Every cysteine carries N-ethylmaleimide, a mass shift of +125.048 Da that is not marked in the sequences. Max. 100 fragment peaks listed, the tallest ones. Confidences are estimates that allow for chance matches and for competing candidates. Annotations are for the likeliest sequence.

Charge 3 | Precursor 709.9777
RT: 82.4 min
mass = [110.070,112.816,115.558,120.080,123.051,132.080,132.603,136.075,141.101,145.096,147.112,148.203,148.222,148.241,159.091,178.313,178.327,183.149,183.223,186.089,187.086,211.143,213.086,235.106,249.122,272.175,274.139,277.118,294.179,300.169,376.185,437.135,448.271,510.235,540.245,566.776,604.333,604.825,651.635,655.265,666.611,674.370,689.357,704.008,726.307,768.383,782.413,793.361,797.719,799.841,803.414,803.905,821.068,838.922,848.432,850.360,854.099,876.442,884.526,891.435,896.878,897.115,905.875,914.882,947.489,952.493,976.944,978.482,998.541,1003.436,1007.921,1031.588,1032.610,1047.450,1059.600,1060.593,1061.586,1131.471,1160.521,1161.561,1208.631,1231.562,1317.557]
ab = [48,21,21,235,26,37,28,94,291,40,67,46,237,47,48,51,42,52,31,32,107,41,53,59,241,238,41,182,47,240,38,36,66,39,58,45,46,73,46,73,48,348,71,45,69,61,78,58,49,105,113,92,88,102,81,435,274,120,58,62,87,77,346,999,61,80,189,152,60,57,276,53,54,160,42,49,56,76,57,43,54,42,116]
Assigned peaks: y_1 = 147.112; y_2 = 294.179; y_4 = 540.245; y_5 = 655.265; y_6 = 726.307; y_9 = 1131.471; y_10 = 1317.557; y_13++ = 799.841; y_14++ = 850.360; y_15++ = 914.882; y_16++ = 1007.921; b_2 = 300.169; y_15-H2O++ = 905.875; b_7-H2O = 793.361; a_2 = 272.175; int(YA) = 235.106; immonium H = 110.070; immonium F = 120.080; immonium Y = 136.075; immonium W = 159.091
What it could be:
* LWETSGHWQNYADDMFK - 99%
PTMs: none; Molecular formula: C97H130N24O29S; Calculated mass: 2126.9156 Da; Precursor error: -2.0 ppm; Cleavages seen: 11 of 16; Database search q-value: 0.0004; Measured neutral mass: 2126.911 Da; Order taken from the database: S5-H7, Q9-Y11, D14-M15

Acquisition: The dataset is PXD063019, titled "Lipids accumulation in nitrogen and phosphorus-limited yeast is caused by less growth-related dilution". The study covers Yarrowia lipolytica and Rhodotorula toruloides. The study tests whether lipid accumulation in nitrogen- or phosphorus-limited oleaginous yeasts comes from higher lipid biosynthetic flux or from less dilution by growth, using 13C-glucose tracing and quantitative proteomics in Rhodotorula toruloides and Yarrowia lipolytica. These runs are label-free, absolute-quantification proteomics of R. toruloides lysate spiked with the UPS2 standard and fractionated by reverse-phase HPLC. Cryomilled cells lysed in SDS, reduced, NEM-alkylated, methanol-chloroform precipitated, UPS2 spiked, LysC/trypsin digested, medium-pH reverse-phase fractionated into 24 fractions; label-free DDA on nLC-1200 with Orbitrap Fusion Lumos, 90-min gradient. The peptides come from proteins digested with trypsin. MS/MS fragmentation: HCD.